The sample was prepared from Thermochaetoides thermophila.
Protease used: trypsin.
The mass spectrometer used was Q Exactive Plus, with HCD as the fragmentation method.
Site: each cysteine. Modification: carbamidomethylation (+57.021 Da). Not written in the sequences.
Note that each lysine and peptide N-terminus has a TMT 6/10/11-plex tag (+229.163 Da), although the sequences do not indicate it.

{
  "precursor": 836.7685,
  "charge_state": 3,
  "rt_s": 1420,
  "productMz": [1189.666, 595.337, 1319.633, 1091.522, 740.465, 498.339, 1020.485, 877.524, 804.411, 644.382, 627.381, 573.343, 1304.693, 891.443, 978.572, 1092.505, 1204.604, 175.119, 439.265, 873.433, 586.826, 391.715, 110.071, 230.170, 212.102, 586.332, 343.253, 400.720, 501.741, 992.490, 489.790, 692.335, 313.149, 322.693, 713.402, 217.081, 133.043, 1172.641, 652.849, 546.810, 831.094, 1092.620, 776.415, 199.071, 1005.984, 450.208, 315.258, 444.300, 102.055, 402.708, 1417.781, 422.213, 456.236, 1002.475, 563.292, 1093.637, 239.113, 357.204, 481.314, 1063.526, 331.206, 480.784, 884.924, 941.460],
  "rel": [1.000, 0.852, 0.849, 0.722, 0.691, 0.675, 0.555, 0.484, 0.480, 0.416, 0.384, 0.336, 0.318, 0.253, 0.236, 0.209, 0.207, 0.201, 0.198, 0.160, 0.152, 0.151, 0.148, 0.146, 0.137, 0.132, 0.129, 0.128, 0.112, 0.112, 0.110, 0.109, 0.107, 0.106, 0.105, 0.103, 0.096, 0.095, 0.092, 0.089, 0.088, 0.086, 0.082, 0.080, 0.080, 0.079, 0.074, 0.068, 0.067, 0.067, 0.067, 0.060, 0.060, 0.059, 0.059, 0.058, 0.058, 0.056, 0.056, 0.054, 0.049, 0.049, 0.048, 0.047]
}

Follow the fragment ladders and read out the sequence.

The precursor appears at m/z 836.7685 with charge 3+; its neutral mass is 2507.284 Da.

y-ion ladder, read starting at the C-terminus, from H2O plus a proton (19.018):
y1 175.119: +156.101 = R
y? 498.339: +323.220 = residues not identified by this step
y? 627.381: +129.042 = E
y? 740.465: +113.084 = L/I
y? 877.524: +137.059 = H
y? 978.572: +101.048 = T
y? 1092.620: +114.048 = N
y? 1189.666: +97.046 = P
y? 1304.693: +115.027 = D
y? 1417.781: +113.088 = L/I
Mass difference, last y ion to MH+: 1090.51 = residues not identified by this step

b ladder, read from the N-terminal end, beginning with a proton (1.007):
b1 343.253: +342.246 = L/I with the terminal +229.16
b2 444.300: +101.047 = T
b3 573.343: +129.043 = E
b4 644.382: +71.039 = A
b5 804.411: +160.029 = C(+57.02)
b6 891.443: +87.032 = S
b7 1020.485: +129.042 = E
b8 1091.522: +71.037 = A
b9 1204.604: +113.082 = L/I
b10 1319.633: +115.029 = D

Together the steps give LTEACSEALDPNTHLE[323.220 Da]R, with each open stretch written as its mass. Leu and Ile weigh the same, so both are written L.

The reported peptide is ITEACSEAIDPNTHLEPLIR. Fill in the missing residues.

The gap of 323.220 is PLI, calculated 323.221.
The peptide's calculated mass is 2507.289 Da.

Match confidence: very strong
Fragment matches: 175.119 is y1, 498.339 is y4, 627.381 is y5, 740.465 is y6, 877.524 is y7, 439.265 is y7^2, 978.572 is y8, 489.790 is y8^2, 1092.620 is y9, 546.810 is y9^2, 1189.666 is y10, 595.337 is y10^2, 1304.693 is y11, 652.849 is y11^2, 1417.781 is y12, 343.253 is b1, 444.300 is b2, 573.343 is b3, 644.382 is b4, 804.411 is b5, 891.443 is b6, 1020.485 is b7, 1091.522 is b8, 1204.604 is b9, 1319.633 is b10, 884.924 is b14^2, 941.460 is b15^2, 1005.984 is b16^2, 481.314 is y4-17, 480.784 is y8-18^2, 1172.641 is y10-17, 586.332 is y10-18^2, 586.826 is y10-17^2, 873.433 is b6-18, 1002.475 is b7-18, 315.258 is a1, 776.415 is a5, 992.490 is a7, 1063.526 is a8, 831.094 is parent-17^3, 199.071 is SE-18 internal, 212.102 is PN internal, 217.081 is SE internal, 239.113 is TH internal, 313.149 is PNT internal, 450.208 is PNTH internal, 563.292 is PNTHL internal, 692.335 is PNTHLE internal, 102.055 is immonium E, 110.071 is immonium H, 133.043 is immonium C(cam), 230.170 is intact tag